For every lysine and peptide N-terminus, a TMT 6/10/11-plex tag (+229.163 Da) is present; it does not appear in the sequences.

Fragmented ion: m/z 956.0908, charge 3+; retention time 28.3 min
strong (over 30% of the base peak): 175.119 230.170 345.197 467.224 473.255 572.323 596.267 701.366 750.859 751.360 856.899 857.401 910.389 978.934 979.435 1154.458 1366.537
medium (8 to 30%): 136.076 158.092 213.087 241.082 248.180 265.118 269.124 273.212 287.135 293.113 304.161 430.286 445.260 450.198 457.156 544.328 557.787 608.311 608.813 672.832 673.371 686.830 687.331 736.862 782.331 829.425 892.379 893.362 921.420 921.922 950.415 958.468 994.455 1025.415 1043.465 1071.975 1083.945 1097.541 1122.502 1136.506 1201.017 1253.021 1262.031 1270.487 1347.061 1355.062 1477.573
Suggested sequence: DQVEQEREEQPDEDQGEEYER - secure, 99%
Modified residues: only the fixed ones; Calculated monoisotopic mass: 2865.2376 Da; Precursor mass error: +4.5 ppm; Explained intensity: 83%; Source protein: Glutactin (Glt, P33438); Residues: 940-960; Species: Drosophila melanogaster
Assignments:
y1 175.119
y2 304.161
y3 467.224
y4 596.267
y6 782.331
y7 910.389
y8 1025.415
y9 1154.458
y11 1366.537
b1 345.197
b2 473.255
b3 572.323
b4 701.366
b5 829.425
b6 958.468
b7 2+ 557.787
b9 2+ 686.830
b10 2+ 750.859
b12 2+ 856.899
b13 2+ 921.420
b14 2+ 978.934
y1-NH3 158.092
y2-NH3 287.135
y3-NH3 450.198
y7-H2O 892.379
y7-NH3 893.362
y12-NH3 1477.573
y20-NH3 2+ 1253.021
b7-NH3 1097.541
a2 445.260
a3 544.328
a4 673.371
precursor-NH3 3+ 950.415
internal-PD 213.087
internal-EY-CO 265.118
internal-EY 293.113
internal-PDED 457.156
Y immonium 136.076
intact tag 230.170
b9 2+ iso1 687.331
b10 2+ iso1 751.360
b12 2+ iso1 857.401
b13 2+ iso1 921.922
b14 2+ iso1 979.435

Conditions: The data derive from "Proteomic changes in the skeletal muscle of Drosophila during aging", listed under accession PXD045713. The sample material stems from Drosophila melanogaster. Sample details: run type: fraction series; strain: w1118; material: thorax (skeletal muscle), male; mixed conditions: age 1 week and 8 weeks; fraction: 7. Enzyme: trypsin. Instrument and fragmentation method: Orbitrap Fusion, HCD.